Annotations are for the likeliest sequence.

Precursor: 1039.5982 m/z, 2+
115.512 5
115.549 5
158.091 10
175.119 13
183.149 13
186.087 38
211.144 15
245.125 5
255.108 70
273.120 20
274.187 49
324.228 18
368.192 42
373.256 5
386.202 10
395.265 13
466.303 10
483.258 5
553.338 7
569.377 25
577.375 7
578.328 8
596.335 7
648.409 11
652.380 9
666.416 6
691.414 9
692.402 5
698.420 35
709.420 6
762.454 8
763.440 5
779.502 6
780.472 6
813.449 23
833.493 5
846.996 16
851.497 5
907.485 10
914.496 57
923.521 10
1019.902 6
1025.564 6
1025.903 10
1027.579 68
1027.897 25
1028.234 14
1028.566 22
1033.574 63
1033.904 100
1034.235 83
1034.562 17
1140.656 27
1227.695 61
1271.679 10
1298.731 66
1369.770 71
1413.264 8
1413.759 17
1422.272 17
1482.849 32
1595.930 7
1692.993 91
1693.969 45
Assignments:
y1 +R 175.119
y2 +V 274.187
y3 +V 373.256
y5 +PV 569.377
y6 +E 698.420
y7 +D 813.449
y8 +T 914.496
y9 +L 1027.579
y10 +L 1140.656
y11 +S 1227.695
y12 +A 1298.731
y13 +A 1369.770
y14 +L 1482.849
y15 +I 1595.930
y16 +P 1692.993
y16^2 846.996
b2 +NA 186.087
b3 +S 273.120
b4 +L 386.202
b5 +P 483.258
b6 +I 596.335
b7 +L 709.420
b9 +AA 851.497
b3-H2O 255.108
b4-H2O 368.192
b6-H2O 578.328
b7-H2O 691.414
b7-NH3 692.402
b8-H2O 762.454
b8-NH3 763.440
b9-H2O 833.493
a2 158.091
a3 245.125
int. LP-CO 183.149
int. LP 211.144
int. LPI 324.228
int. PILA 395.265
int. PILAA 466.303
int. PILAAS 553.338
Candidates:
1. NASLPILAASLLTDEPVVVR (0.99)
Molecular formula: C93H160N24O29
Precursor mass error: +1.7 ppm
Intensity explained: 65%
Bond coverage: 17 of 19
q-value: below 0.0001
Observed mass: 2077.182 Da
Residues the ladder does not order: N1-A2, P16-V17

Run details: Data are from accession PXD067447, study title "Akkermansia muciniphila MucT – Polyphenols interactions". The sample was sourced from Akkermansia muciniphila ATCC BAA-835. Recorded for this sample: strain: MucT (ATCC BAA-835); material: cells; medium: basal medium; treatment: vehicle control; time: 12 h. The sample was digested using trypsin. Fragmentation: HCD; instrument: Orbitrap Exploris 480.